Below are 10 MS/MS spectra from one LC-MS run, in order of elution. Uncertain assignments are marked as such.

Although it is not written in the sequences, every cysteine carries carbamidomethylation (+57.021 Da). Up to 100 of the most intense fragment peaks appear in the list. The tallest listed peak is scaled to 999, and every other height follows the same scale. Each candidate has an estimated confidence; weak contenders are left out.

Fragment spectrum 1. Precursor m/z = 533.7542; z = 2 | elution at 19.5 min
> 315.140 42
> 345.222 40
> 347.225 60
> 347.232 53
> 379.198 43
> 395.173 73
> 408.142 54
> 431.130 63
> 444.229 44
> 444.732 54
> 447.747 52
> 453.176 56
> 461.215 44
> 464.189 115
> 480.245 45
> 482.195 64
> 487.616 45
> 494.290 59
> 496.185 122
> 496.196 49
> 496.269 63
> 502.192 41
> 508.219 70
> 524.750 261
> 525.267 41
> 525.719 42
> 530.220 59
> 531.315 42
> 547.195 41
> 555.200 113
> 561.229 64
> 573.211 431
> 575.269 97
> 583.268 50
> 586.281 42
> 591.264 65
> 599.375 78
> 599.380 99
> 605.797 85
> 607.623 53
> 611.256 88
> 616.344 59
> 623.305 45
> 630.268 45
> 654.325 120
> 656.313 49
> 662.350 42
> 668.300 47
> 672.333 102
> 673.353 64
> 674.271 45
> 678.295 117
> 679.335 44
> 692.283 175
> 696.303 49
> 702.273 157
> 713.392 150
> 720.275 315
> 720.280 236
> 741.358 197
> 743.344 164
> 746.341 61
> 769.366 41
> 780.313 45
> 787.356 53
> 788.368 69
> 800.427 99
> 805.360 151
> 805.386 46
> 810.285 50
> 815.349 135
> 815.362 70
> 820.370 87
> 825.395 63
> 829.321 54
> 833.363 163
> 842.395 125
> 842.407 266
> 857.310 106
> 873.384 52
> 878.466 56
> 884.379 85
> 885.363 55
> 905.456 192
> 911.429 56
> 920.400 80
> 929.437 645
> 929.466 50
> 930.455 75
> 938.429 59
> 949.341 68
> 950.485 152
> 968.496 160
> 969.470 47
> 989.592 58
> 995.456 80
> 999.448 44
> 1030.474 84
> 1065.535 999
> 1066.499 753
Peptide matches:
1. HSTSCFISK	firm
Mass error: +2.4 ppm
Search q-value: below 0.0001
Species: Chryseobacterium nematophagum
Order not shown by the fragments: none
Labelled peaks: prec = 1066.499 | y8 = 929.437 | b5 = 573.211 | b6 = 720.275 | y7 = 842.407 | prec-18^2 = 524.750 | y6 = 741.358 | a6 = 692.283 | b7 = 833.363 | b6-18 = 702.273 | a7 = 805.360 | b7-18 = 815.349 | internal TSCF = 496.185 | y5 = 654.325 | b5-18 = 555.200 | b8 = 920.400 | b4-18 = 395.173 | internal SCFI = 508.219 | y7-17 = 825.395 | y4 = 494.290 | y8-18 = 911.429 | y3 = 347.232

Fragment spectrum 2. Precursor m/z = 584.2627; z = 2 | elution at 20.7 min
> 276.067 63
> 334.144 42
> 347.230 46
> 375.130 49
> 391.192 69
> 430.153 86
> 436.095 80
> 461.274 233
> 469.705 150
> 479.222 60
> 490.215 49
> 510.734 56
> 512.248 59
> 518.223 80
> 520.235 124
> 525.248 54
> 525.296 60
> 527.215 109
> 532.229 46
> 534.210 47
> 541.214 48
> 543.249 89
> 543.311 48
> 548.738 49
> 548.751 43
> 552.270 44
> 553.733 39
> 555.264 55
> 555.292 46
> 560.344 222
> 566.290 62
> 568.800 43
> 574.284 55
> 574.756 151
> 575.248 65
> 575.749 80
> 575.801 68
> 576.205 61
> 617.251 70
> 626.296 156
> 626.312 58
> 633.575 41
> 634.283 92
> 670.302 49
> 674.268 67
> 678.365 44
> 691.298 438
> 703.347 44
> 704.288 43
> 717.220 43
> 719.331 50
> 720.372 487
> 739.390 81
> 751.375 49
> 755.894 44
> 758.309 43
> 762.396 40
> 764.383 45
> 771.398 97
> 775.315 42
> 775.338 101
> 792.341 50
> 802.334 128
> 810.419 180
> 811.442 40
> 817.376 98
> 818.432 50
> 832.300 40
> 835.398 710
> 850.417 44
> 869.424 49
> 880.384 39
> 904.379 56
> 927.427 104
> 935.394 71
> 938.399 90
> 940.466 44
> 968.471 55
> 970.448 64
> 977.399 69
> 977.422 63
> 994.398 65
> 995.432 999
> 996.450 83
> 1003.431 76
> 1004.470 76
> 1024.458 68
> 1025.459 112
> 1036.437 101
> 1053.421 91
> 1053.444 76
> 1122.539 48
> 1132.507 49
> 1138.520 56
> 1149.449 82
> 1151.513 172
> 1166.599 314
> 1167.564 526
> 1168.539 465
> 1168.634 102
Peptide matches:
1. ATCDCVNSIK	firm
Mass error: +4.2 ppm
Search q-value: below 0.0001
Order not shown by the fragments: S8-K10
Labelled peaks: y8 = 995.432 | y7 = 835.398 | y6 = 720.372 | y4 = 461.274 | y5 = 560.344 | prec-17^2 = 575.749 | internal CDC = 436.095 | y8-18 = 977.422 | y9^2 = 548.738 | y5-17 = 543.311 | y3 = 347.230 | y6-17 = 703.347

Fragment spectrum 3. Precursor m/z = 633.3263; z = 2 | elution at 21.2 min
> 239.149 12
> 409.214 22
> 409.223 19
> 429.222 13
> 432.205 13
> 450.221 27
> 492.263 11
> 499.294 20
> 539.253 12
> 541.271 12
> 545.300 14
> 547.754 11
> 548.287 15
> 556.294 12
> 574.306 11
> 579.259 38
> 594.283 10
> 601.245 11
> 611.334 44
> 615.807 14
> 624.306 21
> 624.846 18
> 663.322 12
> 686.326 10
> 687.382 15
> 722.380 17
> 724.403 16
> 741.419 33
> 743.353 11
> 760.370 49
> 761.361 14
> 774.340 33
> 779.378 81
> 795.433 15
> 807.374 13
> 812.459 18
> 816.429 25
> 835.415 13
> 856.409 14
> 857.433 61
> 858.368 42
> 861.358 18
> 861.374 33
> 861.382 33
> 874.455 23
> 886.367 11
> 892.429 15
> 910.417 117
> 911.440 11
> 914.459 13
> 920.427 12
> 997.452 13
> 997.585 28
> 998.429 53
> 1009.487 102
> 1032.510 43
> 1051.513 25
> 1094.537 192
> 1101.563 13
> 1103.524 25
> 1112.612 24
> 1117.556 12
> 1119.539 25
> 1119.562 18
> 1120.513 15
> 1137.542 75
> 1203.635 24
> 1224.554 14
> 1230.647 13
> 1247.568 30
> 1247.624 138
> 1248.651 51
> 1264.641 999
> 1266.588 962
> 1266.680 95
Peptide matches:
1. KQVMSIETDSK	firm
Mass error: +3.7 ppm
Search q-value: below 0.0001
Species: Chryseobacterium nematophagum
Order not shown by the fragments: T8-D9
Labelled peaks: y8 = 910.417 | y9 = 1009.487 | y7 = 779.378 | y10 = 1137.542 | b9 = 1032.510 | y5 = 579.259 | y4 = 450.221 | b7 = 816.429 | b10 = 1119.539 | y10-17 = 1120.513 | b6 = 687.382 | y7-18 = 761.361 | y4-18 = 432.205 | b2-18 = 239.149 | b5-18 = 556.294 | b5 = 574.306

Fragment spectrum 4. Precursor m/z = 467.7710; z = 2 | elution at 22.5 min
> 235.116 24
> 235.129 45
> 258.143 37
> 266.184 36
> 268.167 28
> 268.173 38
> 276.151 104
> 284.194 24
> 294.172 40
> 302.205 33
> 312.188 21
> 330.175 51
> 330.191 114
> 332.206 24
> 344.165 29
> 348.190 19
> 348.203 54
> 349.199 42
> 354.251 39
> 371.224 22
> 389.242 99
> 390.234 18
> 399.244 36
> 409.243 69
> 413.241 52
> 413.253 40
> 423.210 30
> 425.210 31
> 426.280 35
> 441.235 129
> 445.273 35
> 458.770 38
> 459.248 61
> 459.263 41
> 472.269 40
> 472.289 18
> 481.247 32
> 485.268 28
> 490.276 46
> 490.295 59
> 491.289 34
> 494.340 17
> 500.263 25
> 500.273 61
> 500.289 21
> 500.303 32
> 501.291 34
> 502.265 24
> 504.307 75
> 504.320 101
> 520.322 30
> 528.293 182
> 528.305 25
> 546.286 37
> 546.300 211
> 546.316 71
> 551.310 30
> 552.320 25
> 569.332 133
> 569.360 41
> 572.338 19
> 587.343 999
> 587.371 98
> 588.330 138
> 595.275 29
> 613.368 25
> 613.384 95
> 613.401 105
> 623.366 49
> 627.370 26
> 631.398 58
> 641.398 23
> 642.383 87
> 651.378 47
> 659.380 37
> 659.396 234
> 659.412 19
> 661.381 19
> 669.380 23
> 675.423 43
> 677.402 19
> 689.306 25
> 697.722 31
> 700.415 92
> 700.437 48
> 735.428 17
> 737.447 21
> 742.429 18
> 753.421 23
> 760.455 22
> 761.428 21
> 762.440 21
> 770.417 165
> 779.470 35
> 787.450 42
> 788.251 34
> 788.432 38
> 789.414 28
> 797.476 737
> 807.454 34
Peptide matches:
1. HPLPTIEK	firm
Mass error: -1.0 ppm
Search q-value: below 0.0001
Order not shown by the fragments: none
Labelled peaks: y5 = 587.343 | y7 = 797.476 | b5 = 546.300 | b5-18 = 528.293 | b7-18 = 770.417 | y5-18 = 569.332 | internal PTIE = 441.235 | b6^2 = 330.191 | y2 = 276.151 | y3 = 389.242 | y6 = 700.415 | internal PLPT = 409.243 | y4 = 490.295 | b3 = 348.203 | prec-17^2 = 459.263 | y5^2 = 294.172 | y4-18 = 472.269 | prec-18^2 = 458.770 | b7 = 788.432 | y2-18 = 258.143 | b6 = 659.380 | y7^2 = 399.244 | y7-18 = 779.470 | b2 = 235.116 | y3-18 = 371.224 | y7-18^2 = 390.234

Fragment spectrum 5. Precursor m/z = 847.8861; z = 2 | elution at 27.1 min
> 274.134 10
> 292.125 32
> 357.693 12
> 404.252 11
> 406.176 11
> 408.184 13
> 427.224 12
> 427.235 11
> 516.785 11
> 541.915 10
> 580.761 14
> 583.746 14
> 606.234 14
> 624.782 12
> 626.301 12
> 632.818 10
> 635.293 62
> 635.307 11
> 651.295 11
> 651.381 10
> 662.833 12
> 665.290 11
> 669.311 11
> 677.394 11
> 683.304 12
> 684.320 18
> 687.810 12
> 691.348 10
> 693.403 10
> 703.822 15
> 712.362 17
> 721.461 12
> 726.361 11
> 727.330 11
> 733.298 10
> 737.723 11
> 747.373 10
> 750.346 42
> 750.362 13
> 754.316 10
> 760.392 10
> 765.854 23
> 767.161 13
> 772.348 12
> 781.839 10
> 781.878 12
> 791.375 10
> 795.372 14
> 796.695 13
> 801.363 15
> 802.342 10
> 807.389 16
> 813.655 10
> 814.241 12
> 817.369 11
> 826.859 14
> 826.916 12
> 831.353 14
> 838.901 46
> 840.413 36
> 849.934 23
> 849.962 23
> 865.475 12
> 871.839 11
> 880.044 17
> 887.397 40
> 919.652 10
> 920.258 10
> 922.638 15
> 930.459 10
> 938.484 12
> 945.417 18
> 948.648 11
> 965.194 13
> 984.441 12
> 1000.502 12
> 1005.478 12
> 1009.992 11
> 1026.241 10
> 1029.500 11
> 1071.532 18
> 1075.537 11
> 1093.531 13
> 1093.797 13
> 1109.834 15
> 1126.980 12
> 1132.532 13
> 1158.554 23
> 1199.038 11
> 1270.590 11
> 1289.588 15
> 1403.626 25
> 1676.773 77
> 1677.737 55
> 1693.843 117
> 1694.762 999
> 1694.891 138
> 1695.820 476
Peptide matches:
1. YQNMSALHNPYGDGK	good
Mass error: +3.4 ppm
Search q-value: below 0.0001
Order not shown by the fragments: Y1-Q2, N9-K15
Labelled peaks: prec = 1694.762 | y7 = 750.346 | y8 = 887.397 | b2 = 292.125 | y13 = 1403.626 | y11 = 1158.554 | b8 = 945.417 | y10 = 1071.532 | y12 = 1289.588 | b5-18 = 606.234 | y9 = 1000.502 | b3 = 406.176 | b11-18^2 = 651.295

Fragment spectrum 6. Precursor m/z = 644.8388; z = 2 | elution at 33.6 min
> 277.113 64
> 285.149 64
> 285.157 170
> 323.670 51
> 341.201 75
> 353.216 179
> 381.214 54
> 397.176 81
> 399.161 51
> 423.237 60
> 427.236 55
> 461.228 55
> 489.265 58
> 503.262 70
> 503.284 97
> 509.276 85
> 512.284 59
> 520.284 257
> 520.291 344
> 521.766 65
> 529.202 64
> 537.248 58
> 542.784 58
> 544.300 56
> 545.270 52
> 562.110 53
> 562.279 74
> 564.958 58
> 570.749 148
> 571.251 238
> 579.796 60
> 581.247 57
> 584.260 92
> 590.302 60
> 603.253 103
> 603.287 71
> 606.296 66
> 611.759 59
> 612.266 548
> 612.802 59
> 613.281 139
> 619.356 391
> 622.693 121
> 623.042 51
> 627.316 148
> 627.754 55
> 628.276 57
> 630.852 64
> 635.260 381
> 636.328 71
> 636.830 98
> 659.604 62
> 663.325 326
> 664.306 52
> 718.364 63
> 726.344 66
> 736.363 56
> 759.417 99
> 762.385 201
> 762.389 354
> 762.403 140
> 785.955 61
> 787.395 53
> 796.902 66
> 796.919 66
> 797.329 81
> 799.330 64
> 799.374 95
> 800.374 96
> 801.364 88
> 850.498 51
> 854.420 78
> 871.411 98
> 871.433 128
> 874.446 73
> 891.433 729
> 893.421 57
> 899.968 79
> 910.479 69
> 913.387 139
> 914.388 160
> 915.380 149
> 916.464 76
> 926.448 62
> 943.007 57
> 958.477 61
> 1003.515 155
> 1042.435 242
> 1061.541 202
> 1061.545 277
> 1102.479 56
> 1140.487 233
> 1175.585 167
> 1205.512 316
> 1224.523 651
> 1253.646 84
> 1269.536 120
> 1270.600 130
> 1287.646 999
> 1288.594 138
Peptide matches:
1. INGLEVCNTIR	firm
Mass error: +2.0 ppm
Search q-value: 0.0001
Order not shown by the fragments: C7-R11
Labelled peaks: y7 = 891.433 | y6 = 762.389 | y5 = 663.325 | y9 = 1061.541 | b3 = 285.157 | y10 = 1175.585 | prec-17^2 M+1 = 636.830 | b5-18 = 509.276 | prec-17^2 = 636.328 | b4-17 = 381.214

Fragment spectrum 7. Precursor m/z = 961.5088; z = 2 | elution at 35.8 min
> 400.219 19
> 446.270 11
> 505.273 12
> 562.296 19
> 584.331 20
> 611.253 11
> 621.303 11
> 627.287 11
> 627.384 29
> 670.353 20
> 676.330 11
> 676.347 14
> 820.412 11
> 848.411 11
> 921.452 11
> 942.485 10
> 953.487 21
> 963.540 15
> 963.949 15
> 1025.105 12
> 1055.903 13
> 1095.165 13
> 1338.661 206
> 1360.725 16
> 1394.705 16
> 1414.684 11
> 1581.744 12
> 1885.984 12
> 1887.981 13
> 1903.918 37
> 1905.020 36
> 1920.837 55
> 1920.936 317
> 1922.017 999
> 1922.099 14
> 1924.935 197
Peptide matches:
1. SAQIKVGYNTAINGPFNK	good
Mass error: -1.4 ppm
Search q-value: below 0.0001
Order not shown by the fragments: S1-I4, G7-I12, P15-K18
Labelled peaks: prec = 1922.017 | b6 = 627.384 | y5 = 562.296 | b4 = 400.219 | b13 = 1360.725 | y13 = 1394.705 | y6 = 676.347 | y4 = 505.273

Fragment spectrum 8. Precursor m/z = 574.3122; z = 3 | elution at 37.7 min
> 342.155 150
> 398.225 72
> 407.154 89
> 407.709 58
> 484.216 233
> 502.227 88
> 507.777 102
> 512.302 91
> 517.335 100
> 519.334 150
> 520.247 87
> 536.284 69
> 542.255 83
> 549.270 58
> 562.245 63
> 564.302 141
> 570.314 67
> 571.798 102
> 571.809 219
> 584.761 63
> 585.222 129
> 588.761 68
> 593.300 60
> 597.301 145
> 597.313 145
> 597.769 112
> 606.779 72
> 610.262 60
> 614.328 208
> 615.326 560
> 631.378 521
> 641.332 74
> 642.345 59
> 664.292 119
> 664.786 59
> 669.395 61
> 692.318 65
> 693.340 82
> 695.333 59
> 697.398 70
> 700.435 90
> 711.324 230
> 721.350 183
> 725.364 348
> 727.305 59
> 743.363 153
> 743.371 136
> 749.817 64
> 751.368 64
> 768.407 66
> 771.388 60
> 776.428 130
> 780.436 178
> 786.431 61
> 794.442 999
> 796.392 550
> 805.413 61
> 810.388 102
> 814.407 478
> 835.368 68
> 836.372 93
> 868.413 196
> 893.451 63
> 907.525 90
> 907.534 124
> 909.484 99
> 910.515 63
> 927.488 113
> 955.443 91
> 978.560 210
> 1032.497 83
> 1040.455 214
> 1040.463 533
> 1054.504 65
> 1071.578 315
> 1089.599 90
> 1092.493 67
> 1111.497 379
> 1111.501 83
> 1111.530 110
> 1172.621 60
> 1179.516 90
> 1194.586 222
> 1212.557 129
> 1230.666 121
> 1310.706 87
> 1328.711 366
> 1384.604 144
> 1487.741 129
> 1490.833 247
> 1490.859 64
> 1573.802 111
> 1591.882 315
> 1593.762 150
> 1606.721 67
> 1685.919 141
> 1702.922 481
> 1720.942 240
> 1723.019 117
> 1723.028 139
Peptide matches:
1. ETDRLQALYNELKK	firm
Mass error: -0.5 ppm
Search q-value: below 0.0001
Order not shown by the fragments: D3-R4, L5-Q6, E11-K14
Labelled peaks: y6 = 794.442 | b7-18 = 796.392 | y5 = 631.378 | b7 = 814.407 | b6-18 = 725.364 | y13 = 1591.882 | y12 = 1490.833 | b4-18 = 484.216 | y8 = 978.560 | b5-18 = 597.301 | b6 = 743.371 | y6-18 = 776.428 | b8 = 927.488 | y4 = 517.335 | b8-18 = 909.484 | y7 = 907.525 | y9-17 = 1089.599 | internal YNE = 407.154 | b4 = 502.227 | b7^2 = 407.709

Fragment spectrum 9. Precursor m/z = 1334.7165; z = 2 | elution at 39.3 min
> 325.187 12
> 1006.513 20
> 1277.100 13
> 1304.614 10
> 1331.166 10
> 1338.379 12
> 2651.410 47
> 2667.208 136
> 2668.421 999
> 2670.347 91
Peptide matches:
1. CILPNIGHTPHKEVPELVLESSAK	tentative
Labelled peaks: prec = 2668.421 | b9 = 1006.513

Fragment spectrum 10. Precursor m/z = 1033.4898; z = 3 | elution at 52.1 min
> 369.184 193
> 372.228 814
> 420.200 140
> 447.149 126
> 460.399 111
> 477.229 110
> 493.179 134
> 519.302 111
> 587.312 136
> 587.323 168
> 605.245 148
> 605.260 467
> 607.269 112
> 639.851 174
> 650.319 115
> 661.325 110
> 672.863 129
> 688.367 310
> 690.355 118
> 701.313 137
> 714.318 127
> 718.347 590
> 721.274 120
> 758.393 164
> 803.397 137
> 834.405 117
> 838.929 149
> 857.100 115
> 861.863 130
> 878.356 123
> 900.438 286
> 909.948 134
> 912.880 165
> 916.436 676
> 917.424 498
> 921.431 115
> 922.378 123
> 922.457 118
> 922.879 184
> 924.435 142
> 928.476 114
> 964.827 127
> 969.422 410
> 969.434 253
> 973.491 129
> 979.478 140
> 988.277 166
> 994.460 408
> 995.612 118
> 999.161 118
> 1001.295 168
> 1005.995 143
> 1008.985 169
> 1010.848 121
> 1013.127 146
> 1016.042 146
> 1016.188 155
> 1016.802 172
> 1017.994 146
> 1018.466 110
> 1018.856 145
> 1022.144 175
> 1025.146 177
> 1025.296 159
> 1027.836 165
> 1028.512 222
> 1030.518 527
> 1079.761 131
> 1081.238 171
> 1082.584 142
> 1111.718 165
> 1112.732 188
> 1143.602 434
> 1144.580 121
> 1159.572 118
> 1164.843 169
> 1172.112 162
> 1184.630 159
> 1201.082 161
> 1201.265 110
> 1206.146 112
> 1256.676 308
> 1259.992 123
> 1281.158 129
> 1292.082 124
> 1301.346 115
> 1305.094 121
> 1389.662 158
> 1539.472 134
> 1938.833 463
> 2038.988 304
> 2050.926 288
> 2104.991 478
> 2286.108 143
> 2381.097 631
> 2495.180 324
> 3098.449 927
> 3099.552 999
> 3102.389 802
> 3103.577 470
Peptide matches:
1. INDDFLFECTNSQGNSILLDNTSQPGAK	good
Mass error: +5.7 ppm
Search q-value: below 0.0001
Order not shown by the fragments: I1-F5, F7-E8, C9-T10, N11-S16, D20-N21, S23-Q24, P25-K28
Labelled peaks: prec = 3098.449 | y4 = 372.228 | y22 = 2381.097 | b6 = 718.347 | y10 = 1030.518 | y9 = 917.424 | y20 = 2104.991 | b5 = 605.260 | b17-17 = 1938.833 | y11 = 1143.602 | b8 = 994.460 | y7 = 688.367 | y12 = 1256.676 | b18-18 = 2050.926 | b6-17 = 701.313 | y6 = 587.312 | y18^2 = 922.457

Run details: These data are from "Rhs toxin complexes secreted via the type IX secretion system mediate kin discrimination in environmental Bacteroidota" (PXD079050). Species sampled: Chryseobacterium nematophagum. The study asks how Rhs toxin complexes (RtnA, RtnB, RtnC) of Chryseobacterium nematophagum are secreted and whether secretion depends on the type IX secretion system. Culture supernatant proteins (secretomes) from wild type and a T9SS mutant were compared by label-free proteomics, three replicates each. Sample details: material: culture supernatant (secreted proteins); time: overnight culture; extract: TCA precipitation. The protease used was trypsin. Which instrument? timsTOF HT.